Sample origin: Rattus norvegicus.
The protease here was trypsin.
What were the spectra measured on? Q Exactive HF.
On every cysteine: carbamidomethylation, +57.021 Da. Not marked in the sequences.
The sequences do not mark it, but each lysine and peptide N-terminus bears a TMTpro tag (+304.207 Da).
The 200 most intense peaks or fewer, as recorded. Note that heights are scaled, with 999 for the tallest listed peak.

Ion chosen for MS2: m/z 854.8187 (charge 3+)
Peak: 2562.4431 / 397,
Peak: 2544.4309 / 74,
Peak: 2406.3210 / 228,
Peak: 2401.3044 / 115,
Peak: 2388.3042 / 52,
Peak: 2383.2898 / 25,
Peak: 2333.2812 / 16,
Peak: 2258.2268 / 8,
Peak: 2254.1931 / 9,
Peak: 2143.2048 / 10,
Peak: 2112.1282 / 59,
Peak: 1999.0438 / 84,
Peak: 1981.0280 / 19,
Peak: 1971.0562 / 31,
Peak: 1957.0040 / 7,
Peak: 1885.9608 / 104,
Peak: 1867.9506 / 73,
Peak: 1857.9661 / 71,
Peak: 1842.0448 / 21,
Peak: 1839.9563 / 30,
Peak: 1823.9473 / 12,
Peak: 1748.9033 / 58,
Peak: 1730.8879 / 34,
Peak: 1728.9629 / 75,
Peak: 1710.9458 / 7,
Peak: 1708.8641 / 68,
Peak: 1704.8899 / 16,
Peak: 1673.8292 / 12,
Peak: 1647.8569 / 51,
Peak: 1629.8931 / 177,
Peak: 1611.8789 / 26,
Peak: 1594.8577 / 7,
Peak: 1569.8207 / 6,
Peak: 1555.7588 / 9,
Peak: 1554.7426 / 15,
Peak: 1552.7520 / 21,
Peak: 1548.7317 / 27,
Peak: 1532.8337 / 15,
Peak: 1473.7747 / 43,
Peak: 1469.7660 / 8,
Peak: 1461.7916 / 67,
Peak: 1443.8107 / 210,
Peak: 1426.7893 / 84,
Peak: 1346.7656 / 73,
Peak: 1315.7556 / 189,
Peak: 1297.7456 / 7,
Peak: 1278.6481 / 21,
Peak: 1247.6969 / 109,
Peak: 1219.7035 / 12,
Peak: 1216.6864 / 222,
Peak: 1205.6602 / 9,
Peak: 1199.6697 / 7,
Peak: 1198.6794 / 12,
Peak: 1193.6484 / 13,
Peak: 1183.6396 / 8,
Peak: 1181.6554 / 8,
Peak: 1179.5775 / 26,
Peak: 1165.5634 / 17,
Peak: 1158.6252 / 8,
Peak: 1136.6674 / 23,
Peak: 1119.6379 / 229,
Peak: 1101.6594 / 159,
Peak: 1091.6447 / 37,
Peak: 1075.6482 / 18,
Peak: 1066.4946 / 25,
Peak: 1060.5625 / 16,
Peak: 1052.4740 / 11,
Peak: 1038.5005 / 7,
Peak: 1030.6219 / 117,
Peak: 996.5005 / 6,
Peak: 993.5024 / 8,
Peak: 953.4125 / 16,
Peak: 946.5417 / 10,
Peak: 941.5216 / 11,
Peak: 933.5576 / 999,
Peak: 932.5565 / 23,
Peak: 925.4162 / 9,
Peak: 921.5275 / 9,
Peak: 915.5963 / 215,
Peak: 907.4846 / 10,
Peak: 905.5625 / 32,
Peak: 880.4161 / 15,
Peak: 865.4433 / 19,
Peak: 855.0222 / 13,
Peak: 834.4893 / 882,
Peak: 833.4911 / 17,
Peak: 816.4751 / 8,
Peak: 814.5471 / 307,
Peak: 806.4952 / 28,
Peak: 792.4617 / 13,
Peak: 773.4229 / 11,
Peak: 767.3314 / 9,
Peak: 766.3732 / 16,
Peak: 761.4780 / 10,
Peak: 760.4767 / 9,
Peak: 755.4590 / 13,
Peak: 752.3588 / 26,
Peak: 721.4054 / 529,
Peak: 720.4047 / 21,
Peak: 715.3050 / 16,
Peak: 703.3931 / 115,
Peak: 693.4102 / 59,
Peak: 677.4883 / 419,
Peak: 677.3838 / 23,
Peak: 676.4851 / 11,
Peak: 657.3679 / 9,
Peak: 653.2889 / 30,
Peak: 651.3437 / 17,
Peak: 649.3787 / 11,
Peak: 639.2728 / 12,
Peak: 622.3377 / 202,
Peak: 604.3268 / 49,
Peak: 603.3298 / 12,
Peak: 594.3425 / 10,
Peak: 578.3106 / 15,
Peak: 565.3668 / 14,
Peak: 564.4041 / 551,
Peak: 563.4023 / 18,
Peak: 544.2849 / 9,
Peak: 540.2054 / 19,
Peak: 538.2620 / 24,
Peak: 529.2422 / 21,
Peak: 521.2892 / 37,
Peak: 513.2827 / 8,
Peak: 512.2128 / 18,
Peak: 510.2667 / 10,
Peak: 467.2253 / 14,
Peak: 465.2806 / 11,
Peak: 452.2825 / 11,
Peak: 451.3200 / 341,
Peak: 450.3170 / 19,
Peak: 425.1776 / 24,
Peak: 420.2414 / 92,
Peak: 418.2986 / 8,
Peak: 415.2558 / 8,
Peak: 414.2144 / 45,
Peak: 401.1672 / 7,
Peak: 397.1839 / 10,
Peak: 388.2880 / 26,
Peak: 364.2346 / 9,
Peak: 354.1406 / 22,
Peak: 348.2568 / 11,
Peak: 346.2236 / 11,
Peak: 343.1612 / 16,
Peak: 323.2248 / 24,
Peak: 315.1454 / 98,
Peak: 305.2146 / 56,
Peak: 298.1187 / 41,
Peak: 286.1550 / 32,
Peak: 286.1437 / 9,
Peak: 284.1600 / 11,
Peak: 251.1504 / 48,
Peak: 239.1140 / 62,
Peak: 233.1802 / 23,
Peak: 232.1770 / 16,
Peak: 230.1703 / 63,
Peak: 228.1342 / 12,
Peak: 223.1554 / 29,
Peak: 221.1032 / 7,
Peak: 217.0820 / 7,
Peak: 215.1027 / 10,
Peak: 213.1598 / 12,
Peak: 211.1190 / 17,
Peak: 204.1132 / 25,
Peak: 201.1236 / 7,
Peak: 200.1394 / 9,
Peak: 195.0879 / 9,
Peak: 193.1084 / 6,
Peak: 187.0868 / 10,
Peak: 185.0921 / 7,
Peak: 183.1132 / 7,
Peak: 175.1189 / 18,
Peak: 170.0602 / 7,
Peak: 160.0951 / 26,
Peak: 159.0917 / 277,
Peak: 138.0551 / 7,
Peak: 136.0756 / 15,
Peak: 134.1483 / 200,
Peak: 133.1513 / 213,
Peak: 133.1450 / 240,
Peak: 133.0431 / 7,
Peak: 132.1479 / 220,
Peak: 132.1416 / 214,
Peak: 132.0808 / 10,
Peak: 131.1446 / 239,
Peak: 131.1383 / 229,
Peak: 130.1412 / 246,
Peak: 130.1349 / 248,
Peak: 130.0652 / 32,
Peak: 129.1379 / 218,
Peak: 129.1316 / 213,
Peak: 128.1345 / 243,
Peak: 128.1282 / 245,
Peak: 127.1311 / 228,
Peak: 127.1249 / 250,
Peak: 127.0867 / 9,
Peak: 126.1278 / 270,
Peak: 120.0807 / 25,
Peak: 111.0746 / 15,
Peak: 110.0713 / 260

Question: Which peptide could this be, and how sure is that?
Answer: DTTVIVWQVDADTHLLK [very strong]

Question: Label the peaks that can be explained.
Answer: 110.0713 (imm. H) | 111.0746 (imm. H 13C) | 126.1278 (tag reporter) | 127.1249 (tag reporter) | 127.1311 (tag reporter) | 128.1282 (tag reporter) | 128.1345 (tag reporter) | 129.1316 (tag reporter) | 129.1379 (tag reporter) | 130.1349 (tag reporter) | 130.1412 (tag reporter) | 131.1383 (tag reporter) | 131.1446 (tag reporter) | 132.1416 (tag reporter) | 132.1479 (tag reporter) | 133.1450 (tag reporter) | 133.1513 (tag reporter) | 134.1483 (tag reporter) | 159.0917 (imm. W) | 160.0951 (imm. W 13C) | 183.1132 (TV-H2O internal) | 200.1394 (QV-CO internal) | 201.1236 (TV internal) | 211.1190 (TH-CO internal) | 213.1598 (VI internal) | 215.1027 (VD internal) | 217.0820 (DT internal) | 221.1032 (TH-H2O internal) | 223.1554 (HL-CO internal) | 228.1342 (QV internal) | 239.1140 (TH internal) | 251.1504 (HL internal) | 286.1550 (VW internal) | 305.2146 (tag ion) | 315.1454 (WQ internal) | 343.1612 (QVD internal) | 354.1406 (DTH internal) | 364.2346 (HLL internal) | 401.1672 (VDAD internal) | 414.2144 (VWQ internal) | 415.2558 (TTVI internal) | 420.2414 (b1+) | 425.1776 (ADTH internal) | 451.3200 (y1+) | 465.2806 (THLL internal) | 467.2253 (DTHL internal) | 513.2827 (VWQV internal) | 521.2892 (b2+) | 529.2422 (WQVD internal) | 564.4041 (y2+) | 594.3425 (a3+) | 604.3268 (b3-H2O+) | 622.3377 (b3+) | 649.3787 (y9-H2O++) | 677.4883 (y3+) | 693.4102 (a4+) | 703.3931 (b4-H2O+) | 721.4054 (b4+) | 806.4952 (a5+) | 814.5471 (y4+) | 816.4751 (b5-H2O+) | 834.4893 (b5+) | 905.5625 (a6+) | 915.5963 (y5+) | 921.5275 (y13++) | 933.5576 (b6+) | 1030.6219 (y6+) | 1091.6447 (a7+) | 1101.6594 (y7+) | 1119.6379 (b7+) | 1198.6794 (y8-H2O+) | 1216.6864 (y8+) | 1219.7035 (a8+) | 1247.6969 (b8+) | 1297.7456 (y9-H2O+) | 1315.7556 (y9+) | 1346.7656 (b9+) | 1426.7893 (y10-NH3+) | 1443.8107 (y10+) | 1461.7916 (b10+) | 1532.8337 (b11+) | 1611.8789 (y11-H2O+) | 1629.8931 (y11+) | 1647.8569 (b12+) | 1710.9458 (y12-H2O+) | 1728.9629 (y12+) | 1730.8879 (b13-H2O+) | 1748.9033 (b13+) | 1842.0448 (y13+) | 1857.9661 (a14+) | 1867.9506 (b14-H2O+) | 1885.9608 (b14+) | 1971.0562 (a15+) | 1981.0280 (b15-H2O+) | 1999.0438 (b15+) | 2112.1282 (b16+) | 2143.2048 (y16+) | 2562.4431 (parent+)

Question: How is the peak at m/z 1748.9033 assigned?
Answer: You are looking at b13+ at m/z 1748.9033, which corresponds to the first 13 residues (DTTVIVWQVDADT), charge 1+.

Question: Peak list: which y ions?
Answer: y1, y2, y3, y4, y5, y6, y7, y8, y9, y10, y11, y12, y13 and y16.

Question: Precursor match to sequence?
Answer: The expected m/z is 854.8190, making the error -0.3 ppm.

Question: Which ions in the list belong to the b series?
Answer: b1, b2, b3, b4, b5, b6, b7, b8, b9, b10, b11, b12, b13, b14, b15 and b16.